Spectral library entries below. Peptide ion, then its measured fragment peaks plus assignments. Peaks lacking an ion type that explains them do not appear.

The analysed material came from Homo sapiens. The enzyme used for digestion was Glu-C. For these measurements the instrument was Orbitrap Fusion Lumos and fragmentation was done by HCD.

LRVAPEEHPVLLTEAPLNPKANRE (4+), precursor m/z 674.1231
[714.391:100] y6
[932.497:99] b8
[828.454:82] b15++
[783.938:76] b14-H2O++
[795.438:70] b7
[1038.569:63] y9
[466.753:58] b8++
[670.357:51] y12++
[793.444:50] b14++ isotope
[621.355:50] b11++
[564.813:48] b10++
[783.438:48] y14++
[792.943:47] b14++
[357.699:43] y6++
[881.498:42] y16++
[519.789:42] y9++
[148.061:42] y1
[110.072:41] immonium H
[726.896:40] y13++
[719.416:38] b13-H2O++
[677.898:34] b12++
[666.396:31] b6
[197.129:31] int. PV
[489.243:31] y4
[310.213:31] int. PVL
[555.309:29] y10++
[169.134:25] int. PV-CO
[325.188:25] b6-NH3++
[588.002:21] y16+++
[515.279:20] b9++
[231.098:19] int. TE
Estimated probability: 99%